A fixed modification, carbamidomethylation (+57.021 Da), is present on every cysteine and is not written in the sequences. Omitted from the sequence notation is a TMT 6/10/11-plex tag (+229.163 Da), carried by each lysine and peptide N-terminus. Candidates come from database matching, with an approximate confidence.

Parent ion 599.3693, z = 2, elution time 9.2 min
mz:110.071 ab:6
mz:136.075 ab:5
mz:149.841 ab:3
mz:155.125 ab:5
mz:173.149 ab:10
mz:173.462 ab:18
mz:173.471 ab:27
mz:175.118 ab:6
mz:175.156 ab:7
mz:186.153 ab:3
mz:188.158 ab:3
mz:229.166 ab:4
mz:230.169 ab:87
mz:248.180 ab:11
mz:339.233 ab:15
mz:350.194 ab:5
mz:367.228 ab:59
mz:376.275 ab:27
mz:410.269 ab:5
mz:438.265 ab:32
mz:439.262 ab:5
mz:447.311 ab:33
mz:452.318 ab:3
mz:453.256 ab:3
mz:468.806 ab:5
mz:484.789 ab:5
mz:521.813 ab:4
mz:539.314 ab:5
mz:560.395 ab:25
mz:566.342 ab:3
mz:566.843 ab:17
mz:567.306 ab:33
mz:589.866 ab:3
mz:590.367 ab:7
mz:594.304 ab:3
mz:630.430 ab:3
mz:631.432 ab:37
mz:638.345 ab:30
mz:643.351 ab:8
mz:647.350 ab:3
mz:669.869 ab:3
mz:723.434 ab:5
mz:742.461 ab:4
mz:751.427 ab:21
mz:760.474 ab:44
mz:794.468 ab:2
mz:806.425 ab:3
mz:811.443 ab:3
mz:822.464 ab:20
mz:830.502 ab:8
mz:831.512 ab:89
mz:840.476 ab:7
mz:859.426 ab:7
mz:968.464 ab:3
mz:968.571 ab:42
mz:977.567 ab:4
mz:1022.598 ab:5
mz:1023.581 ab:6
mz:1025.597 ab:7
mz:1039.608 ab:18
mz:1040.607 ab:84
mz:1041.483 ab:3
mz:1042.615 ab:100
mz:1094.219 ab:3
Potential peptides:
  HAEALAK	almost certain
Monoisotopic mass: 1196.7283 Da
Intensity explained: 55%
Cleavages seen: 6 of 6
Taxon: Chaetomium thermophilum
Neutral mass: 1196.724 Da
Fragment annotation: 110.071 = immonium H, 230.169 = tag ion, 339.233 = a1, 367.228 = b1, 376.275 = y1, 410.269 = a2, 438.265 = b2, 447.311 = y2, 539.314 = a3, 560.395 = y3, 567.306 = b3, 590.367 = precursor-18^2, 631.432 = y4, 638.345 = b4, 723.434 = a5, 742.461 = y5-18, 751.427 = b5, 760.474 = y5, 794.468 = a6, 822.464 = b6, 831.512 = y6

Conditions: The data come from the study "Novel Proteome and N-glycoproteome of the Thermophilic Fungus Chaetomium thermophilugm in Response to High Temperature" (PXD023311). The sample under study is from Thermochaetoides thermophila. Sample conditions: strain: CGMCC 3.17990; material: mycelium; medium: CCM medium; time: 3 days growth; temperature: 30, 50 and 55 °C mixed in one TMT set; fraction: 1. The proteins were cleaved with trypsin. Measured on Q Exactive Plus (HCD).